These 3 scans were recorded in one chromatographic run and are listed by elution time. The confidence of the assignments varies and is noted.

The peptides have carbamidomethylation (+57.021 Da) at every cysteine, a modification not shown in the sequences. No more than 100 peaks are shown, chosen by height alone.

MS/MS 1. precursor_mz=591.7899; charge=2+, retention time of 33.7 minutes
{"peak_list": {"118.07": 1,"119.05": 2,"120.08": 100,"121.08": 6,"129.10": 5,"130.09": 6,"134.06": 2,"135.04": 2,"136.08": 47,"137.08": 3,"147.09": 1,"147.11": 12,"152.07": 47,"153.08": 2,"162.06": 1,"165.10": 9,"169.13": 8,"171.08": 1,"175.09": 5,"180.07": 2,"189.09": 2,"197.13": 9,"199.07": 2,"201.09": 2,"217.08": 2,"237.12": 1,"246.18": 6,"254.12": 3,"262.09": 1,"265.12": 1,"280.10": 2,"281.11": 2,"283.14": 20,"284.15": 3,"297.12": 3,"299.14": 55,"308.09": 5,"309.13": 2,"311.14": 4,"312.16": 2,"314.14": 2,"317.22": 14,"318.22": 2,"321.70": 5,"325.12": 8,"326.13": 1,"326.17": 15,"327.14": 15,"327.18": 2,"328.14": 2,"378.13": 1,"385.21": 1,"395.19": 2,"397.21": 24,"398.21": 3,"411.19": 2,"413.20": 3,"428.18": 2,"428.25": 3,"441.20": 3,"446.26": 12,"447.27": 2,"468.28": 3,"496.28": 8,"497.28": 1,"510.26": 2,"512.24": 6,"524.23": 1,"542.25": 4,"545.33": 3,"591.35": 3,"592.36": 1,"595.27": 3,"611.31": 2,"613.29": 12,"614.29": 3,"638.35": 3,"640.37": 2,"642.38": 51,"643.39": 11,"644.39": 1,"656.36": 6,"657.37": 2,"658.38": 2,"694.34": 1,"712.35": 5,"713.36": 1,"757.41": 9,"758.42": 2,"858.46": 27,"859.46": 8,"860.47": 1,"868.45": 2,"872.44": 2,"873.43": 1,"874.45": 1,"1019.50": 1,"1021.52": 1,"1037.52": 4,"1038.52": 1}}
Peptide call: no peptide assigned

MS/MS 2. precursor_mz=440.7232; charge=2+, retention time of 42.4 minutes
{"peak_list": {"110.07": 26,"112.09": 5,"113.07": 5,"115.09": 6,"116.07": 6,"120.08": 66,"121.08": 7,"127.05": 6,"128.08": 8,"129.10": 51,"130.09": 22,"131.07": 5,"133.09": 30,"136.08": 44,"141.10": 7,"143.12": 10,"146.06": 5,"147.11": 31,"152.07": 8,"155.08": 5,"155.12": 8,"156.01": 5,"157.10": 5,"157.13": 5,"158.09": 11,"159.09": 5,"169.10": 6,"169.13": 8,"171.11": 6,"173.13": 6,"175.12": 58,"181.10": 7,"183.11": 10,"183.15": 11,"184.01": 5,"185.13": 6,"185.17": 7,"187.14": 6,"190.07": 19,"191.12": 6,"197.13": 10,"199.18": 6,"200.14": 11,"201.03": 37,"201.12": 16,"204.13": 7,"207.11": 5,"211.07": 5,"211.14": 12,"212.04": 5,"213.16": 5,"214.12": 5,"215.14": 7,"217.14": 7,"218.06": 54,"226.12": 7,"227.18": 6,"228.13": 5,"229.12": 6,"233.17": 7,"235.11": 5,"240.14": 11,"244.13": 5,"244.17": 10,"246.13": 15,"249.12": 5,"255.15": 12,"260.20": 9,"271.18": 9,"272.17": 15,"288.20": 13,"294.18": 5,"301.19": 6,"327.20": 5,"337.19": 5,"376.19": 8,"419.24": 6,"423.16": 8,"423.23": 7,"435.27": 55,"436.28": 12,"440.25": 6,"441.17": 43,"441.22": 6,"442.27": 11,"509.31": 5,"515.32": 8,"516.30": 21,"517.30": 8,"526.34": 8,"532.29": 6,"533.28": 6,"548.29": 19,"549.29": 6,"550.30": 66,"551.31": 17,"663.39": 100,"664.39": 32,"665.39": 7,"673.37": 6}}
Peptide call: GCLDFLR, 85%; or none of these, 15%
PTMs: only the fixed ones
Chemical formula: C38H61N11O11S
Backbone bonds with an ion: 5 of 6
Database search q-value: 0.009
Taxon: Homo sapiens
Fragment assignments: 112.09 imm(R-NH3), 120.08 imm(F), 121.08 imm(F) iso1, 158.09 y1-NH3, 175.12 y1, 190.07 a2, 218.06 b2, 271.18 y2-NH3, 288.20 y2, 376.19 internal LDF, 435.27 y3, 436.28 y3 iso1, 532.29 y4-H2O, 550.30 y4, 551.31 y4 iso1, 663.39 y5, 664.39 y5 iso1, 665.39 y5 iso2

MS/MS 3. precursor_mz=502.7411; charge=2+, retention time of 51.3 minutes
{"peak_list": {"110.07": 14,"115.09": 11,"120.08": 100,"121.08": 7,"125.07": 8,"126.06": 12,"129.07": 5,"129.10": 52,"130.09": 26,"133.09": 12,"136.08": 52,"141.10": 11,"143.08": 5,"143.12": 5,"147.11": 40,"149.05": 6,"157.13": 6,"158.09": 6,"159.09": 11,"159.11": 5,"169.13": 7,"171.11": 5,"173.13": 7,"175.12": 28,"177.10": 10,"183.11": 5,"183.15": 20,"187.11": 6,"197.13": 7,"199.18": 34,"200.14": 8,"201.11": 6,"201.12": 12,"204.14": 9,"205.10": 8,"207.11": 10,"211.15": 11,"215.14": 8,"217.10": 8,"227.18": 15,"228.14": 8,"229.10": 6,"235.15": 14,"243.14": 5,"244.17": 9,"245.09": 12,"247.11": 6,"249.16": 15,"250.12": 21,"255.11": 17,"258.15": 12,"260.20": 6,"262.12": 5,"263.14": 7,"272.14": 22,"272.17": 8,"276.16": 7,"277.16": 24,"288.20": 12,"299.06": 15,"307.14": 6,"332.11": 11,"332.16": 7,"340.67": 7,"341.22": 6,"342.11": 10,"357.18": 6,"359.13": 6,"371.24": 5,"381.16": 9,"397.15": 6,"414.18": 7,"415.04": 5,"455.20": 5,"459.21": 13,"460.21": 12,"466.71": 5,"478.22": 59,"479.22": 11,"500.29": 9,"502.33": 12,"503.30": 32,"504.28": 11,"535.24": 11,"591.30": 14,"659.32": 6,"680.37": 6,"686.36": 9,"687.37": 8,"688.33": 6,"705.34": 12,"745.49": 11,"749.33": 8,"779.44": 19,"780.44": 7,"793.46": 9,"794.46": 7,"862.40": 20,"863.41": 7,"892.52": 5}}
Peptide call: none found

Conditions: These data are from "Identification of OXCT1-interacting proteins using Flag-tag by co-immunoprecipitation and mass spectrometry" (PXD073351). The sample material stems from Homo sapiens. Sample conditions: strain: Huh7; material: cells; extract: Flag immunoprecipitate, in-gel trypsin digest. Protein cleavage by trypsin. The peptide ions were fragmented by HCD; the mass spectrometer was Q Exactive HF-X.